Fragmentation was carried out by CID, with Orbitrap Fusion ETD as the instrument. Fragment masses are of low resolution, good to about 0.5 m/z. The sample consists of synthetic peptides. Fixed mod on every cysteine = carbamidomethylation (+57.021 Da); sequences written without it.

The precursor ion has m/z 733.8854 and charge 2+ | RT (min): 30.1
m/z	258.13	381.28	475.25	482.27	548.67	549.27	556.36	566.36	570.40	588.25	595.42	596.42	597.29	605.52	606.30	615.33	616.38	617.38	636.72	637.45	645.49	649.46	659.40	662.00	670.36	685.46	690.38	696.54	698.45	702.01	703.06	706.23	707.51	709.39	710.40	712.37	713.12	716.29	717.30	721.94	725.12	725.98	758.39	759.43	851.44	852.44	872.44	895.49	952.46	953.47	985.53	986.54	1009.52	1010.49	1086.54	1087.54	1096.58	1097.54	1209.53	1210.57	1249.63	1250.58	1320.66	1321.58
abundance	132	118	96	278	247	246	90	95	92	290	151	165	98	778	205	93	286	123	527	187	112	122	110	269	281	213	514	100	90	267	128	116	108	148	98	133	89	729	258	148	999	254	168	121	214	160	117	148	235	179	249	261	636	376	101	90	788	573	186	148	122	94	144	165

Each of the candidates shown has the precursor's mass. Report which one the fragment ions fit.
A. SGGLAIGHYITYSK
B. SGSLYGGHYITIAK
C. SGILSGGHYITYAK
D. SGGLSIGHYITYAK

Answer: C (SGILSGGHYITYAK). Ion matches (b and y): 5 for A, 5 for B, 20 for C and 14 for D.

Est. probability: 99%
Assignments:
* 381.28 = y3
* 482.27 = y4
* 595.42 = y5
* 758.39 = y6
* 895.49 = y7
* 952.46 = y8
* 1009.52 = y9
* 1096.58 = y10
* 1209.53 = y11
* 605.52 = y11++
* 662.00 = y12++
* 690.38 = y13++
* 258.13 = b3
* 709.39 = b8
* 872.44 = b9
* 985.53 = b10
* 1086.54 = b11
* 1249.63 = b12
* 1320.66 = b13
* 725.12 = parent-H2O++
* 953.47 = y8 isotope
* 1010.49 = y9 isotope
* 1097.54 = y10 isotope
* 1210.57 = y11 isotope
* 1250.58 = b12 isotope